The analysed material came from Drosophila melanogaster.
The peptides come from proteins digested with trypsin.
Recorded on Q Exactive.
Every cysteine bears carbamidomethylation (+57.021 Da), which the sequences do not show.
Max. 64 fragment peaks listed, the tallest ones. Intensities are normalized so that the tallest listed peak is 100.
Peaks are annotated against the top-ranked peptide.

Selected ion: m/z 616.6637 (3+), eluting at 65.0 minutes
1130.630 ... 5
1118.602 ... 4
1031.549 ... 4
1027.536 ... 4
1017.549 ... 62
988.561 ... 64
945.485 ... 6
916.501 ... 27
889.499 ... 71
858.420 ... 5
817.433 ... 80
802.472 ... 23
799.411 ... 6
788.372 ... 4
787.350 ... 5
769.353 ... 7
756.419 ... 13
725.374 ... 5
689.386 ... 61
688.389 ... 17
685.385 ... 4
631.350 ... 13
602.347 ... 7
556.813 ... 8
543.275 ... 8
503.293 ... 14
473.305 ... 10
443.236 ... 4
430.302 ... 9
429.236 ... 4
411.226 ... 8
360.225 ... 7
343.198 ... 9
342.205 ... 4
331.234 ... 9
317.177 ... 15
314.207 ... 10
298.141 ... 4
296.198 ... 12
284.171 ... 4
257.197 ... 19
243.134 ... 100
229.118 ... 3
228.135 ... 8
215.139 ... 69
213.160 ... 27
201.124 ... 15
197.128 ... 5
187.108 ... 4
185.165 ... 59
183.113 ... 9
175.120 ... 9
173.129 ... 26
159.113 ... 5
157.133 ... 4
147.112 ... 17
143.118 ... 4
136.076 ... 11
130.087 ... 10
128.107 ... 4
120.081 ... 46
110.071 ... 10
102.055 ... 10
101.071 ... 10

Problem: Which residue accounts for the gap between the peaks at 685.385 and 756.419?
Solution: Gap of 71.034 observed, consistent with residue mass 71.037 for alanine (A).

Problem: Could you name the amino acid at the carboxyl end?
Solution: Arginine, i.e. R.

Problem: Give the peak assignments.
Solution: [(175.12, "y1 +R"), (503.29, "y4 +SQL"), (631.35, "y5 +Q"), (817.43, "y6 +W"), (945.49, "y7 +Q"), (685.39, "b6"), (343.20, "b6++"), (756.42, "b7 +A"), (1031.55, "b9 +FQ"), (799.41, "y6-H2O"), (443.24, "b8-H2O++"), (101.07, "imm. Q"), (102.06, "imm. E"), (120.08, "imm. F")]

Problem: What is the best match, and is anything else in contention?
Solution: KVEVQTAFQWQSQLR
Certainty: 98%
Further peaks fit a co-eluting peptide: LEVSISELNVK, 2+, precursor 615.85. Ions: y1 147.11, b2 243.13, y3 360.23, b4 429.24, y4 473.31, y5 602.35, y8 889.50, y9 988.56